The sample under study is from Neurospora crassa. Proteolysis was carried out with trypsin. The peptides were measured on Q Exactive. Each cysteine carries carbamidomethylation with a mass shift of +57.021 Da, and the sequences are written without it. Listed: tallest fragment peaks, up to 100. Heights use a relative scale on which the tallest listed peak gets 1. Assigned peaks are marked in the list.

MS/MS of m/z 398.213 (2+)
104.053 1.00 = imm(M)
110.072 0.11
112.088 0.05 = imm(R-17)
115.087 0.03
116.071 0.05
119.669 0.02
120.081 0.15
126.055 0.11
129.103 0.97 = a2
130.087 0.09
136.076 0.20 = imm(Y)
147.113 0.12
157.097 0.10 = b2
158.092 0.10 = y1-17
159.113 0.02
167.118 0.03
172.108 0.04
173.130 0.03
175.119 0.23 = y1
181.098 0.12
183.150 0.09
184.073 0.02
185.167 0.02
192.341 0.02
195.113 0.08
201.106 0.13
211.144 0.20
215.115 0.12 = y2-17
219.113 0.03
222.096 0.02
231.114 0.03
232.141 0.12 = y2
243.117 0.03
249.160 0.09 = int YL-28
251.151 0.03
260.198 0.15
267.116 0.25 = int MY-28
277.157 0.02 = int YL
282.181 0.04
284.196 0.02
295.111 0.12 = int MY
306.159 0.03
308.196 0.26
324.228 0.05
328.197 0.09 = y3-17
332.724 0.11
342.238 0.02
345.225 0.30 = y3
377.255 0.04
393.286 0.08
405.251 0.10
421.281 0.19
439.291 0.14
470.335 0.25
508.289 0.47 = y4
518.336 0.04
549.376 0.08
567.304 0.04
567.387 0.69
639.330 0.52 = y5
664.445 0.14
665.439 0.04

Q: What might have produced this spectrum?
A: GVMYLGR, probability 0.99

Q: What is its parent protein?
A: RRM domain-containing protein (NCU08518, Q7SBX5), residues 192 to 198.

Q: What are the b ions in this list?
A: b2.

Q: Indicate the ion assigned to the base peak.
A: You are looking at imm(M) at m/z 104.053, which corresponds to the immonium ion of methionine.

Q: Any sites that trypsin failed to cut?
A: Missed cleavages: none.